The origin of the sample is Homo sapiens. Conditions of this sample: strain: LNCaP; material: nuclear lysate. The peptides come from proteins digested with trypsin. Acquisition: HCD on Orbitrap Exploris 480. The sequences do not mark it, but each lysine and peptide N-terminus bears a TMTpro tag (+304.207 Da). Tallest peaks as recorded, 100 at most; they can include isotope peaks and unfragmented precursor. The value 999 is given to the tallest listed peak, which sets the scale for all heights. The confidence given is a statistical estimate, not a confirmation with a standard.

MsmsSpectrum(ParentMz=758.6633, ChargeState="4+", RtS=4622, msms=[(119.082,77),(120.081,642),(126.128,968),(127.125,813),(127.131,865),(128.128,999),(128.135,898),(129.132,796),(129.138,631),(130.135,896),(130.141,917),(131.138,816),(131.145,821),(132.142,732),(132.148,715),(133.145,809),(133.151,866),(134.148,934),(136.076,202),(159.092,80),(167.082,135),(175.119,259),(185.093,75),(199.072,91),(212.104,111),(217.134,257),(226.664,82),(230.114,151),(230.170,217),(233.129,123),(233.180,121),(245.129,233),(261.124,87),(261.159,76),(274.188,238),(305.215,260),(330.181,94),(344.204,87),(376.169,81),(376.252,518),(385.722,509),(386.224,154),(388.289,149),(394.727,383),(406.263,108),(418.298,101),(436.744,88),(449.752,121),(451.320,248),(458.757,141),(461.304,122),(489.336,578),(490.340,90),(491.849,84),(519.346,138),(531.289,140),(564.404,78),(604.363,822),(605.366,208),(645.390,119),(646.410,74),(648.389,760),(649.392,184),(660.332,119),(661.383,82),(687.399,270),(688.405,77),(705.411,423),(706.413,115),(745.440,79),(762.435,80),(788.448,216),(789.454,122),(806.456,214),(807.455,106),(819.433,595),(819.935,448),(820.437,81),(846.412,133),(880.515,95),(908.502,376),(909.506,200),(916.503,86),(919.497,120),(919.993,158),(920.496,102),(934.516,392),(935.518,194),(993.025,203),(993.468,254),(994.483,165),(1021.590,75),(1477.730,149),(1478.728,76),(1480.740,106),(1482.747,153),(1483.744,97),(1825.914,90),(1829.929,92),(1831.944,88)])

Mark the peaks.
175.119 (y1+ +R), 274.188 (y2+ +V), 531.289 (y4+ +QE), 660.332 (y5+ +E), 846.412 (y6+ +W), 819.433 (y10++), 919.497 (y12++ +SL), 993.025 (y13++ +F), 376.252 (b1+ +A), 489.336 (b2+ +I), 604.363 (b3+ +D), 705.411 (b4+ +T), 806.456 (b5+ +T), 934.516 (b6+ +Q), 687.399 (b4-H2O+), 788.448 (b5-H2O+), 916.503 (b6-H2O+), 212.104 (int(TQ-H2O)), 230.114 (int(TQ)), 261.159 (int(LF)), 645.390 (int(PKD)), 120.081 (immonium F), 159.092 (immonium W), 305.215 (whole tag), 126.128 (tag reporter), 127.125 (tag reporter), 127.131 (tag reporter), 128.128 (tag reporter), 128.135 (tag reporter), 129.132 (tag reporter), 129.138 (tag reporter), 130.135 (tag reporter), 130.141 (tag reporter), 131.138 (tag reporter), 131.145 (tag reporter), 132.142 (tag reporter), 132.148 (tag reporter), 133.145 (tag reporter), 133.151 (tag reporter), 134.148 (tag reporter), 490.340 (b2+ M+1), 605.366 (b3+ M+1), 688.405 (b4-H2O+ M+1), 706.413 (b4+ M+1), 789.454 (b5-H2O+ M+1), 807.455 (b5+ M+1), 819.935 (y10++ M+1), 820.437 (y10++ M+2), 919.993 (y12++ M+1), 920.496 (y12++ M+2), 935.518 (b6+ M+1)

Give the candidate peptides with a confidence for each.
{"AIDTTQLFSLPKDFWEQEVR": "99%"}